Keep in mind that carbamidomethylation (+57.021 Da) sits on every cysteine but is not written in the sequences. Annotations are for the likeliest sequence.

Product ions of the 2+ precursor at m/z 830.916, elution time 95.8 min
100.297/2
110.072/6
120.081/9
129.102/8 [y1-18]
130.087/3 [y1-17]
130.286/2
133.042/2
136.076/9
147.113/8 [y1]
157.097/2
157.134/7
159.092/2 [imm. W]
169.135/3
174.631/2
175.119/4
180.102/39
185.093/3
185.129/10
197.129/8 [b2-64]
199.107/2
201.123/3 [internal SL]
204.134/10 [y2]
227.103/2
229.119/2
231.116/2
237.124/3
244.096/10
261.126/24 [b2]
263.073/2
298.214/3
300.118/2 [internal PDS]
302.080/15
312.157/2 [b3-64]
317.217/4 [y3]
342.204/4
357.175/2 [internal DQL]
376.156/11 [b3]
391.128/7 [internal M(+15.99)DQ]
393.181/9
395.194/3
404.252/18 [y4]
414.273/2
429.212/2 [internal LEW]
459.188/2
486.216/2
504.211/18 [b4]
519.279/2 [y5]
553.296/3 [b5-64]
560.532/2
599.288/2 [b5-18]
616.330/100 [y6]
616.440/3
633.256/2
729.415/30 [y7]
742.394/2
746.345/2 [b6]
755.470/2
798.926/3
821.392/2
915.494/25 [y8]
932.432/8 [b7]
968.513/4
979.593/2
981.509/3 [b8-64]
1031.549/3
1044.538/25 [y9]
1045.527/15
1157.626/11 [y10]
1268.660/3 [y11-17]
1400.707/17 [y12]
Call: LM(+15.99)DQLEWLPDSLGK
Assignment confidence: 99%
Other possibilities: none close
Intensity explained: 64% | Cleavages seen: 12 of 13 | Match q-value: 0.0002 | Neutral mass: 1659.817 Da | Stretches of unproven order: L1-M2

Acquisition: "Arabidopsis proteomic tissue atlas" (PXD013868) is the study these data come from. The specimen is from Arabidopsis thaliana. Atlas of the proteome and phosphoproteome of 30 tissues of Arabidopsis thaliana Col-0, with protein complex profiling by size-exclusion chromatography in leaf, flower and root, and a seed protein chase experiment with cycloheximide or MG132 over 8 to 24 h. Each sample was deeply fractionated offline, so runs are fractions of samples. The digestion used trypsin. Fragment spectra were generated by HCD and measured on Q Exactive HF.